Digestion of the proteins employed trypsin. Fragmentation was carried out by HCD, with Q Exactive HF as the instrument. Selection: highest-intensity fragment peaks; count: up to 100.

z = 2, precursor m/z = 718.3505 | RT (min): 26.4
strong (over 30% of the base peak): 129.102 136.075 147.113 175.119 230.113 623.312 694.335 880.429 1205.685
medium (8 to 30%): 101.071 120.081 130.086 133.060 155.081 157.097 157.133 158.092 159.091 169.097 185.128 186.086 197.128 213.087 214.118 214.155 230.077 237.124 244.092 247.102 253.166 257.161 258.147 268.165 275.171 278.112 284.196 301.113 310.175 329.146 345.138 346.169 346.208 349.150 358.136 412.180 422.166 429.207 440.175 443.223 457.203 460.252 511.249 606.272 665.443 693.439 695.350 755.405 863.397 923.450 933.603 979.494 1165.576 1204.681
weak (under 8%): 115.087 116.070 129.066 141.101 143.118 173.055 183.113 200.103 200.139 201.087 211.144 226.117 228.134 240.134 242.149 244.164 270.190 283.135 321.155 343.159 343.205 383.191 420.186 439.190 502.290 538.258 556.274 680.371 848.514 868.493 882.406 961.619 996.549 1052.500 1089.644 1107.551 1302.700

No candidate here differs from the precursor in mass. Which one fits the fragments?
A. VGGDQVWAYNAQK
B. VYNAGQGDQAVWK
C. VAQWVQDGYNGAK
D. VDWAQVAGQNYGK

Candidate A.

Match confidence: 0.99
Peak identities:
- 101.071: immonium Q
- 129.102: a2
- 130.086: y1-NH3
- 136.075: immonium Y
- 147.113: y1
- 157.097: b2
- 159.091: immonium W
- 214.118: b3
- 230.077: int(GGD)
- 257.161: y2-H2O
- 258.147: y2-NH3
- 275.171: y2
- 301.113: int(GDQ)
- 329.146: b4
- 343.159: int(DQV)
- 346.208: y3
- 349.150: int(AYN)
- 358.136: int(GGDQ)
- 420.186: int(AYNA)
- 429.207: a5
- 439.190: b5-H2O
- 440.175: b5-NH3
- 443.223: y4-NH3
- 457.203: b5
- 460.252: y4
- 538.258: b6-H2O
- 556.274: b6
- 623.312: y5
- 863.397: y7-NH3
- 880.429: y7
- 979.494: y8
- 1107.551: y9